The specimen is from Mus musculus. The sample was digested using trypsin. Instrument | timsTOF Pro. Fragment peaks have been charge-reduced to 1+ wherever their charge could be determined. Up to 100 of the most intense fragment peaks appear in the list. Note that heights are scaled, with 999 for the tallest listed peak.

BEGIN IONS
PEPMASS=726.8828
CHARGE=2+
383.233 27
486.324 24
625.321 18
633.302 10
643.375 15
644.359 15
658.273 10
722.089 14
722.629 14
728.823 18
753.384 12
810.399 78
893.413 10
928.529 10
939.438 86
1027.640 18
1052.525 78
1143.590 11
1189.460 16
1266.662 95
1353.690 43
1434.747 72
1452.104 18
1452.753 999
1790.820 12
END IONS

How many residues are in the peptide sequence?
Residues: 12.

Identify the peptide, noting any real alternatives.
VSK(hib)LEGQVESYK - highly likely

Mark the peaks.
1452.753 -> prec, 1266.662 -> y10, 939.438 -> y8, 810.399 -> y7, 1052.525 -> y9, 1353.690 -> y11, 383.233 -> b3-H2O, 625.321 -> y5, 643.375 -> b5, 753.384 -> y6, 1143.590 -> b10

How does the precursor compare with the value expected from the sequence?
m/z calculated: 726.8827. Resulting error: +0.2 ppm.

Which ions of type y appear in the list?
y5, y6, y7, y8, y9, y10 and y11.